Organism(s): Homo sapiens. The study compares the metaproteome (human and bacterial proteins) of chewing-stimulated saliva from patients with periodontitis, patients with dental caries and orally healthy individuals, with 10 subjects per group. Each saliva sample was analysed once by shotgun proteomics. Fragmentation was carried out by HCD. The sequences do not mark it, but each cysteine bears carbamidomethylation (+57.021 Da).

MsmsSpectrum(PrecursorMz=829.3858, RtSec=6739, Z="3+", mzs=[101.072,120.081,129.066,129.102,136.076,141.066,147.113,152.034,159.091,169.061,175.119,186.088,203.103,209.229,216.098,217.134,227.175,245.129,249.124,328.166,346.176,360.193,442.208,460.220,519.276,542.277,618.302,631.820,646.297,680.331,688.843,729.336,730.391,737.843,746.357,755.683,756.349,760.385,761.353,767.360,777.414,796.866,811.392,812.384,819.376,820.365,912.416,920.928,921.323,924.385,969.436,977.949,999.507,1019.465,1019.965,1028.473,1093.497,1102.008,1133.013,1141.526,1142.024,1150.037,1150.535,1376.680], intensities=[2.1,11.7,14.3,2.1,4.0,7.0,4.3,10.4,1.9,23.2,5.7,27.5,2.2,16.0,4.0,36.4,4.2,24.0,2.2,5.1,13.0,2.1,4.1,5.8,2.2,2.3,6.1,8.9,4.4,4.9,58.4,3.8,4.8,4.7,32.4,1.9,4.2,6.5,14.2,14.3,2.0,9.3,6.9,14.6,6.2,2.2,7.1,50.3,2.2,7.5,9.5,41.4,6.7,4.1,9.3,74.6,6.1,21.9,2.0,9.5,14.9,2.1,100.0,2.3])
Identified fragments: 175.119 (y1); 777.414 (y7); 631.820 (y12 2+); 1376.680 (y13); 688.843 (y13 2+); 746.357 (y14 2+); 920.928 (y16 2+); 977.949 (y17 2+); 1028.473 (y18 2+); 1102.008 (y19 2+); 1150.535 (y20 2+); 767.360 (y20 3+); 186.088 (b2); 542.277 (y5-NH3); 760.385 (y7-NH3); 680.331 (y13-NH3 2+); 737.843 (y14-NH3 2+); 819.376 (y15-NH3 2+); 912.416 (y16-NH3 2+); 969.436 (y17-NH3 2+); 1019.465 (y18-H2O 2+); 1019.965 (y18-NH3 2+); 1093.497 (y19-NH3 2+); 1141.526 (y20-H2O 2+); 1142.024 (y20-NH3 2+); 169.061 (b2-NH3); 216.098 (TN internal); 217.134 (PF-CO internal); 245.129 (PF internal); 249.124 (FT internal); 328.166 (PFT-H2O internal); 346.176 (PFT internal); 460.220 (PFTN internal); 646.297 (PFTNW internal); 101.072 (imm(Q)); 120.081 (imm(F)); 136.076 (imm(Y)); 159.091 (imm(W))
First choice: GQPFTNWYDNGSNQVAFGRGNR selected as M+1 (confidence 0.90)
PTMs: none | Elemental formula: C108H153N35O34 | Calculated monoisotopic mass: 2484.1319 Da | Stretches of unproven order: G1-Q2, W7-Y8, G11-V15, A16-N21